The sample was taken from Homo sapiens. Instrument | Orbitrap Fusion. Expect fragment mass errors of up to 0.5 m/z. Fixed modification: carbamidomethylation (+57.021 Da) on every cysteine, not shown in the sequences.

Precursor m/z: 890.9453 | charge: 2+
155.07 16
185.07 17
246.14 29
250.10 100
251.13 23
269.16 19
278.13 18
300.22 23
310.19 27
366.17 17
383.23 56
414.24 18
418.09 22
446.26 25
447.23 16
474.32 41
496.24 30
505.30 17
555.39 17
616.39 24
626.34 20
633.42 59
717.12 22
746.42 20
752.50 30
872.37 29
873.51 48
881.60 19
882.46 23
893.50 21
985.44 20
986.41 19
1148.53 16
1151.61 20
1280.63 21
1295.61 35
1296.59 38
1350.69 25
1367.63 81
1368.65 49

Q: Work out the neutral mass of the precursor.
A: 1779.876 Da; that is (m/z − 1.00728) times 2.

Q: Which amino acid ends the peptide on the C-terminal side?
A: Lysine, written K.

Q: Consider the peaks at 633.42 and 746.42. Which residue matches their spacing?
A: It works out to 113.00, which fits leucine or isoleucine (L/I) (residue mass 113.08).

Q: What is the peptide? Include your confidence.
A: NYK[Label:13C(6)15N(2)]SEEEFIHINNK[Label:13C(6)15N(2)]
Chance of being right: 99%

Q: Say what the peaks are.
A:
155.07 y1+
269.16 y2+
383.23 y3+
496.24 y4+
633.42 y5+
746.42 y6+
893.50 y7+
1151.61 y9+
1280.63 y10+
1367.63 y11+
752.50 y12++
278.13 b2+
414.24 b3+
1148.53 b9+
366.17 y3-NH3+
616.39 y5-NH3+
1350.69 y11-NH3+
250.10 a2+
1368.65 y11+ isotope

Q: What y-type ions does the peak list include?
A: y1, y2, y3, y4, y5, y6, y7, y9, y10, y11 and y12.

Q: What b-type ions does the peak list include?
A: b2, b3 and b9.

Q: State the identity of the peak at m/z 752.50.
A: You are looking at y12++ at m/z 752.50, which corresponds to the last 12 residues (KSEEEFIHINNK), charge 2+.